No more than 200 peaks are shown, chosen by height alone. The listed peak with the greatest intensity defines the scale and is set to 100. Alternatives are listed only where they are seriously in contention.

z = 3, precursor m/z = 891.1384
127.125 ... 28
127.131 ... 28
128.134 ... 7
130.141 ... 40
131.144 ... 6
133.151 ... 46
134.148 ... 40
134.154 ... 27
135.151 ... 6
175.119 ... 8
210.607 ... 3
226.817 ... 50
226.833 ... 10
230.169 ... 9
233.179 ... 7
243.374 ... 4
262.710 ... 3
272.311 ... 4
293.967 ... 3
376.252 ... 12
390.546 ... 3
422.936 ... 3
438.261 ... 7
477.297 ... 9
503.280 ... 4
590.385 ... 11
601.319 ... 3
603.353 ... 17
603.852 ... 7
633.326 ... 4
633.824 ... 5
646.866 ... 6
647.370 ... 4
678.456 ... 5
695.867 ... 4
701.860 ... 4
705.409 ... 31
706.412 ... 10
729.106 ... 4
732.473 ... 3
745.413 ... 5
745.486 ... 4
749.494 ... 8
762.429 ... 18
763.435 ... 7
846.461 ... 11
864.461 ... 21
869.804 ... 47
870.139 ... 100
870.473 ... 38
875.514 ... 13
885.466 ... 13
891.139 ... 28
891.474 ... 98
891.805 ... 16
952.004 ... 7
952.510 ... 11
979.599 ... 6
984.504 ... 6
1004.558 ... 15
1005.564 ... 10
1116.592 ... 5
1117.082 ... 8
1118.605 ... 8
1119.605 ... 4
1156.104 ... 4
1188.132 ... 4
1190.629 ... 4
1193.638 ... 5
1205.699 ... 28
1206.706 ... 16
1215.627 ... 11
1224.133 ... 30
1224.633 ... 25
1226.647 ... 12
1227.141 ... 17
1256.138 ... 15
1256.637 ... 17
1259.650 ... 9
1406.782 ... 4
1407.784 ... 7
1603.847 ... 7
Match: [+304.2071]-ATIDGLENM[+15.9949]NSPEMVAAK[+304.2071]R
Confidence in the match: confident, 99%
Monoisotopic mass: 2670.3966 Da; Mass error: -1.2 ppm; Matched intensity: 60%; Bond coverage: 15 of 18; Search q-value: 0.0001
Fragment matches: tag reporter = 127.13 | tag reporter = 127.13 | tag reporter = 128.13 | tag reporter = 130.14 | tag reporter = 131.14 | tag reporter = 133.15 | tag reporter = 134.15 | tag reporter = 134.15 | tag reporter = 135.15 | y1 = 175.12 | b1 = 376.25 | b2 = 477.30 | b3 = 590.39 | y8++ = 603.35 | y8++ iso1 = 603.85 | y9++ = 646.87 | y9++ iso1 = 647.37 | y3 = 678.46 | b4 = 705.41 | b4 iso1 = 706.41 | y4-NH3 = 732.47 | y4 = 749.49 | b5 = 762.43 | b5 iso1 = 763.44 | prec-CH4SO+++ = 869.80 | prec-CH4SO+++ iso1 = 870.14 | prec-CH4SO+++ iso2 = 870.47 | b6 = 875.51 | prec-NH3+++ = 885.47 | prec+++ = 891.14 | y6 = 979.60 | b7 = 1004.56 | b7 iso1 = 1005.56 | b8 = 1118.61 | b8 iso1 = 1119.61 | y8 = 1205.70 | y8 iso1 = 1206.71 | y10 = 1406.78 | y10 iso1 = 1407.78 | y12-CH4SO = 1603.85

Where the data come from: Digested with trypsin. Mass spectrometer: Orbitrap Fusion Lumos.